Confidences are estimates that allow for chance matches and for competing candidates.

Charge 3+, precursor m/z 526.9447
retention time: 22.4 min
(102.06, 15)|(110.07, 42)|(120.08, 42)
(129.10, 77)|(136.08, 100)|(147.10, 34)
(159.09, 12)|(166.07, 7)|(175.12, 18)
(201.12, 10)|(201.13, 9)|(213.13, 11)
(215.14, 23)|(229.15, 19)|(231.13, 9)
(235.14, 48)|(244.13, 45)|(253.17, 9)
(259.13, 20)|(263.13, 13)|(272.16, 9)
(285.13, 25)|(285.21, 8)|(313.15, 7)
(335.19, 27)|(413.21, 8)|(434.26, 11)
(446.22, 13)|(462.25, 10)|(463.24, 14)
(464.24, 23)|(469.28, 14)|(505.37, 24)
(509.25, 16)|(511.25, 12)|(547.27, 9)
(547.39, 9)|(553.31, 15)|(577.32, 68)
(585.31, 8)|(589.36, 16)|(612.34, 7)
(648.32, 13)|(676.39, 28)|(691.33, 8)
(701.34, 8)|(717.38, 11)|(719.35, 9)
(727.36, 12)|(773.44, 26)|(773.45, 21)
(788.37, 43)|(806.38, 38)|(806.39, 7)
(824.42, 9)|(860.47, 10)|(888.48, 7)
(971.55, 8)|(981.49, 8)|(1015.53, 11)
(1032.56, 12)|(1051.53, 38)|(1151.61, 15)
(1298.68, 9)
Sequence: YVFHTASPVLETSK - 0.99
Formula: C73H111N17O22; Bonds covered: 9 of 13; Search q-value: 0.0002; Measured neutral mass: 1577.812 Da
What each peak is:
- 335.19: y3 +TSK
- 464.24: y4 +E
- 577.32: y5 +L
- 676.39: y6 +V
- 773.44: y7 +P
- 860.47: y8 +S
- 1032.56: y10 +TA
- 585.31: y11(2+) +H
- 547.27: b4
- 648.32: b5 +T
- 719.35: b6 +A
- 806.38: b7 +S
- 446.22: y4-H2O
- 1015.53: y10-NH3
- 1151.61: y11-H2O
- 1298.68: y12-H2O
- 701.34: b6-H2O
- 788.37: b7-H2O
- 285.13: internal FH
- 102.06: imm. E
- 110.07: imm. H
- 120.08: imm. F
- 136.08: imm. Y

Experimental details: Protease for the digest: trypsin.